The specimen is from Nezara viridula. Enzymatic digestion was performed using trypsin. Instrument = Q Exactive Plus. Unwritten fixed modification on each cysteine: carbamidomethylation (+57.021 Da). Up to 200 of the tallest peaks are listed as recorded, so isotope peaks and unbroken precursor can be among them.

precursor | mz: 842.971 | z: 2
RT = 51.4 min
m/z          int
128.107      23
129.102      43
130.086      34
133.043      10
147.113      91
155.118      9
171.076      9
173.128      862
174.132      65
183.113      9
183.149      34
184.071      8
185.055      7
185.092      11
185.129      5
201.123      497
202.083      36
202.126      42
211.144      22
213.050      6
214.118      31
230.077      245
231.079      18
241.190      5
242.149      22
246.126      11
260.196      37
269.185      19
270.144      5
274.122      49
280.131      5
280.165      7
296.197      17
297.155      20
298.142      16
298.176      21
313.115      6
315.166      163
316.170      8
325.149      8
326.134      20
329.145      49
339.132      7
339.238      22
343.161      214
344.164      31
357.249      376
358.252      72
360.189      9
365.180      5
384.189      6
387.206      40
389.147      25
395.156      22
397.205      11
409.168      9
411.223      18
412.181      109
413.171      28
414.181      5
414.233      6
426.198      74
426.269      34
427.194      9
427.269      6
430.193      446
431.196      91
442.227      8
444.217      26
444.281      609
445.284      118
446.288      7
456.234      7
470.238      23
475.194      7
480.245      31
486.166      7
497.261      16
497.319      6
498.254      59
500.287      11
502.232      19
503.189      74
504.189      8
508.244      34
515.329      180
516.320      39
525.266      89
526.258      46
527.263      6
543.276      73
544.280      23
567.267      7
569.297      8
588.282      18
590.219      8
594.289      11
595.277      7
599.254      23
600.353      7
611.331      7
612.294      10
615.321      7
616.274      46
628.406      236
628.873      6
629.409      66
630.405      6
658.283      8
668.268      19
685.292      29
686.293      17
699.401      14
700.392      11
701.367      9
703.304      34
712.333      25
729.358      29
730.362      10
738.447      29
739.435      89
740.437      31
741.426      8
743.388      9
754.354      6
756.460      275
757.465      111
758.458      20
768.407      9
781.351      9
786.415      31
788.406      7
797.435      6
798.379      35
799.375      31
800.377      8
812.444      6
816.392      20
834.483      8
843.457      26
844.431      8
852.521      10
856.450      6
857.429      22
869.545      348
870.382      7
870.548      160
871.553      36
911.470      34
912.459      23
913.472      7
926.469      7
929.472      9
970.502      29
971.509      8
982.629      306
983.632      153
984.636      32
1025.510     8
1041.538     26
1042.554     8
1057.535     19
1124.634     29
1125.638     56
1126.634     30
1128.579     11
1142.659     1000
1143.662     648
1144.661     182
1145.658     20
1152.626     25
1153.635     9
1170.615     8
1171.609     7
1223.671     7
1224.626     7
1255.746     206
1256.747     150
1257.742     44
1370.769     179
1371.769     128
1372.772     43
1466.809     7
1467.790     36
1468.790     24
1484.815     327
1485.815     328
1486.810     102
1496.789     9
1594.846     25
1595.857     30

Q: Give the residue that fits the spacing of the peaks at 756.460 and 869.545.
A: The separation is 113.085, consistent with leucine or isoleucine (L/I) at residue mass 113.084.

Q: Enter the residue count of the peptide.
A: The peptide has 15 residues.

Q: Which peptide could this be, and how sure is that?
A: TVNDICLLQLASPLK
Match confidence: near certain

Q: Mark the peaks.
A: 129.102: y1-H2O, 130.086: y1-NH3, 133.043: immonium C(cam), 147.113: y1, 173.128: a2, 174.132: a2 iso1, 183.113: b2-H2O, 183.149: internal PL-CO, 185.092: internal SP, 185.129: internal LA, 201.123: b2, 202.083: internal ND-CO, 202.126: b2 iso1, 211.144: internal PL, 214.118: internal VN, 230.077: internal ND, 231.079: internal ND iso1, 242.149: internal LQ, 246.126: internal IC-CO, 260.196: y2, 274.122: internal IC, 280.165: internal SPL-H2O, 297.155: b3-H2O, 298.142: b3-NH3, 298.176: internal SPL, 315.166: b3, 316.170: b3 iso1, 329.145: internal VND, 339.238: y3-H2O, 343.161: internal NDI, 344.164: internal NDI iso1, 357.249: y3, 358.252: y3 iso1, 387.206: internal ICL, 389.147: internal DIC, 412.181: b4-H2O, 426.269: y4-H2O, 427.269: y4-H2O iso1, 430.193: b4, 431.196: b4 iso1, 442.227: internal VNDI, 444.281: y4, 445.284: y4 iso1, 446.288: y4 iso2, 500.287: internal ICLL, 502.232: internal DICL, 503.189: internal NDIC, 504.189: internal NDIC iso1, 525.266: b5-H2O, 543.276: b5, 544.280: b5 iso1, 628.406: y6, 629.409: y6 iso1, 685.292: b6-H2O, 686.293: b6-H2O iso1, 703.304: b6, 738.447: y7-H2O, 739.435: y7-NH3, 740.437: y7-NH3 iso1, 756.460: y7, 757.465: y7 iso1, 798.379: b7-H2O, 816.392: b7, 852.521: y8-NH3, 869.545: y8, 870.548: y8 iso1, 871.553: y8 iso2, 911.470: b8-H2O, 929.472: b8, 982.629: y9, 983.632: y9 iso1, 984.636: y9 iso2, 1057.535: b9, 1125.638: y10-NH3, 1126.634: y10-NH3 iso1, 1142.659: y10, 1143.662: y10 iso1, 1144.661: y10 iso2, 1145.658: y10 iso3, 1170.615: b10, 1171.609: b10 iso1, 1224.626: b11-NH3, 1255.746: y11, 1256.747: y11 iso1, 1257.742: y11 iso2, 1370.769: y12, 1371.769: y12 iso1, 1372.772: y12 iso2, 1466.809: y13-H2O, 1467.790: y13-NH3, 1468.790: y13-NH3 iso1, 1484.815: y13, 1485.815: y13 iso1, 1486.810: y13 iso2